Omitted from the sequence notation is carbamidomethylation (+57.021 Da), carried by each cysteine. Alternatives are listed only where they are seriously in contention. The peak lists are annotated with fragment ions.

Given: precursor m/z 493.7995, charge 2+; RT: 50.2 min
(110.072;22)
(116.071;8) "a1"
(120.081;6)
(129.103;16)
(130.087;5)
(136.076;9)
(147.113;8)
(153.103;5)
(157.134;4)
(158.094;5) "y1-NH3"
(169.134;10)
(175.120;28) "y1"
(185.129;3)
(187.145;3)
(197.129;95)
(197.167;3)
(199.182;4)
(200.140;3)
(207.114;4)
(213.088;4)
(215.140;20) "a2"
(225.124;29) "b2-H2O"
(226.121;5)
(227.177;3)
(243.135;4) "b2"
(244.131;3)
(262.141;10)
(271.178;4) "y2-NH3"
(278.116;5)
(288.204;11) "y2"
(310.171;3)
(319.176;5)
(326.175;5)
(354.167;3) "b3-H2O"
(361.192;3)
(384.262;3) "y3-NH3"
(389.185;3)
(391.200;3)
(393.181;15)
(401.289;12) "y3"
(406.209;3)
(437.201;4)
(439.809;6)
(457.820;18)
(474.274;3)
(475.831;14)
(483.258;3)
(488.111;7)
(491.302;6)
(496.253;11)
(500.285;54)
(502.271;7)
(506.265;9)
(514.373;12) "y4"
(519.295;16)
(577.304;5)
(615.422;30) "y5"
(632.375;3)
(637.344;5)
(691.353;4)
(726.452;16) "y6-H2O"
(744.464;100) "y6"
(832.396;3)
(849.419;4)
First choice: (+42.01)-TVETLLLR
Confidence: 0.99
PTMs: acetylation on the N-terminus
Chemical formula: C44H79N11O14
Error: +3.7 ppm
Explained intensity: 39%
Cleavages seen: 6 of 7
Protein match: Complex I assembly factor ACAD9, mitochondrial (ACAD9, Q9H845)
Residues: 511-518

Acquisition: Source species: Homo sapiens. Protease used: trypsin. Fragmentation = HCD.